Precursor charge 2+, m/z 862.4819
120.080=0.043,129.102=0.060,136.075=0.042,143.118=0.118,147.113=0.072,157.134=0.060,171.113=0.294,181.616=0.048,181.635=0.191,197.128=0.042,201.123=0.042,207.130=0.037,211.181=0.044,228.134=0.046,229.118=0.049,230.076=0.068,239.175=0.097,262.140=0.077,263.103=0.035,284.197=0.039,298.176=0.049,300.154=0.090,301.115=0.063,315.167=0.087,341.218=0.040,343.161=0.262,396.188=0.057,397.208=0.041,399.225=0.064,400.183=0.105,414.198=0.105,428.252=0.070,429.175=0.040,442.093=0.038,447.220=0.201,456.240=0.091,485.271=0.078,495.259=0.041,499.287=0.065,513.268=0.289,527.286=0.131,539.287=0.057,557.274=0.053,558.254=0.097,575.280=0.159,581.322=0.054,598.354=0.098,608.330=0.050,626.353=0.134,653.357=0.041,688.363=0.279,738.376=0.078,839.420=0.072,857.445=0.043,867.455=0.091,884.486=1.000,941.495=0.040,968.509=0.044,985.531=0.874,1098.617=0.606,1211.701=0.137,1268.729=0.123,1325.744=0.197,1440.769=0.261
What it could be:
* VAIDGGLITPVLQNADK | firm
Molecular formula: C76H130N20O25
Calculated mass: 1722.9516 Da
Precursor error: -1.4 ppm
Intensity explained: 79%
Backbone bonds with an ion: 13 of 16
Observed mass: 1722.949 Da
Order not shown by the fragments: V1-A2, P10-V11, N14-A15
Peak labels: y1 147.11, y2 262.14, y4 447.22, y5 575.28, y6 688.36, y8 884.49, y9 985.53, y10 1098.62, y11 1211.70, y12 1268.73, y13 1325.74, y14 1440.77, b2 171.11, b3 284.20, b4 399.23, b6 513.27, b7 626.35, y1-H2O 129.10, y3-H2O 315.17, y5-H2O 557.27, y5-NH3 558.25, y8-NH3 867.46, y9-NH3 968.51, b6-H2O 495.26, a2 143.12, a6 485.27, a7 598.35, int PV 197.13, int ID-CO 201.12, int GGL 228.13, int ID 229.12, int DGG 230.08, int TPV 298.18, int AID 300.15, int NAD 301.12, int VLQ 341.22, int IDGG 343.16, int QNAD 429.18

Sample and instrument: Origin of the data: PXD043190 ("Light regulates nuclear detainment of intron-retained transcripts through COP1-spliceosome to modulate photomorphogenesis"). The origin of the sample is Arabidopsis thaliana. Experimental condition: genotype: DCS2 overexpression (YFP tag); treatment: immunoprecipitation bait DCS2 (YFP tag). Enzyme: trypsin. Spectra were acquired by HCD fragmentation; the instrument was Orbitrap Fusion.